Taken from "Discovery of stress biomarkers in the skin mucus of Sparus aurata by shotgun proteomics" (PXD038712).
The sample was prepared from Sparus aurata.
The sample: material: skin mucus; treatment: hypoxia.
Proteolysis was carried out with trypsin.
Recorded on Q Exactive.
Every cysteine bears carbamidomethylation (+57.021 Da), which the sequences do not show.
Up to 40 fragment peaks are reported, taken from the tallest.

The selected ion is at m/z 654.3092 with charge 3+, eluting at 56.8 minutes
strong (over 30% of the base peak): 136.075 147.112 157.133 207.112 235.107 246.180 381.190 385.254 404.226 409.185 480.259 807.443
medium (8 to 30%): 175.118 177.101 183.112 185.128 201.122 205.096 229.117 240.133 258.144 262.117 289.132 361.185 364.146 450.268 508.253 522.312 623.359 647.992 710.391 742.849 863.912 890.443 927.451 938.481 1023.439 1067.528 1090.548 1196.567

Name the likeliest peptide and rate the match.
AYELCKEEMPSTHPIR
How sure: probable, 90%

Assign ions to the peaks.
Y immonium 136.075
y1 175.118
a2 207.112
b2 235.107
int(KE-H2O) 240.133
int(KE) 258.144
int(CK) 289.132
b3 364.146
y3 385.254
y7 2+ 404.226
y4 522.312
y5 623.359
y6 710.391
y12 2+ 742.849
y7 807.443
y14 2+ 863.912
y8 938.481
b8 1023.439
y9 1067.528
y10 1196.567

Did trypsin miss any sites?
1 missed: after K6.

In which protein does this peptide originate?
14-3-3 domain-containing protein (ywhaz, A0A671TNW1), residues 153 to 168.

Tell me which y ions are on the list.
y1, y3, y4, y5, y6, y7, y8, y9, y10, y12 and y14.